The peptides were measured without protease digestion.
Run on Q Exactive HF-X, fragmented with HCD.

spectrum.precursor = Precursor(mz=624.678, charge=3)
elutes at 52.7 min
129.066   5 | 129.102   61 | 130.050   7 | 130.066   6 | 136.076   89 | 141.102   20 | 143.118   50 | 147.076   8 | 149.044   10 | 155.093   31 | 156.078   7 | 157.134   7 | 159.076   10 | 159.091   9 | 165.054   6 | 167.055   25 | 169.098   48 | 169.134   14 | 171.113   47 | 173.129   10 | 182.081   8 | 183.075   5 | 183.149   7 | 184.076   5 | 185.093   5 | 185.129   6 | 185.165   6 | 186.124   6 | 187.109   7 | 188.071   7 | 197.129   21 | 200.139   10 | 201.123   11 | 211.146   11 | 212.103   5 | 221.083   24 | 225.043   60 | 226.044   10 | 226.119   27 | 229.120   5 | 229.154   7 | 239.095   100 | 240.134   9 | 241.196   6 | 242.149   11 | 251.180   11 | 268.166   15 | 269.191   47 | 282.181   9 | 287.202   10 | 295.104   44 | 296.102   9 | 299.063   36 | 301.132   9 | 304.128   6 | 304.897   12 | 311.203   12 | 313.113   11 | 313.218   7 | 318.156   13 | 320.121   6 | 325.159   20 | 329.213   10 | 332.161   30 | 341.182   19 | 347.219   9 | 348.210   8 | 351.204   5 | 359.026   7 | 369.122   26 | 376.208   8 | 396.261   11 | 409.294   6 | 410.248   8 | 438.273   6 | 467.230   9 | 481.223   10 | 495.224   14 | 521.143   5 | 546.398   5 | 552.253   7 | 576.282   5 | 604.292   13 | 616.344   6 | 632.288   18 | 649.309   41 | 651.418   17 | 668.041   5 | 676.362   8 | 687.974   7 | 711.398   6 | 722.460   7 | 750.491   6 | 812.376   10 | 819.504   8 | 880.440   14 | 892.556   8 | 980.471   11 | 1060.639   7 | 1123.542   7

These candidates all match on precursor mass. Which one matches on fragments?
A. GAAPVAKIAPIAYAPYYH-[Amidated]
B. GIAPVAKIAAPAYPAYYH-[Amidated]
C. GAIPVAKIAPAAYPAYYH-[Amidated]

B

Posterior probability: 99%
Explained peaks: imm. Y at 136.076, a2 at 143.118, y1 at 155.093, b2 at 171.113, internal-AAP at 240.134, b3 at 242.149, internal-APV at 268.166, internal-IAP at 282.181, y2 at 318.156, y5++ at 325.159, internal-PAY at 332.161, internal-PVAK at 396.261, b5 at 438.273, y3 at 481.223, internal-YPAY at 495.224, y4 at 552.253, y5 at 649.309, b8 at 750.491, y6 at 812.376, b10 at 892.556, y8 at 980.471, b12 at 1060.639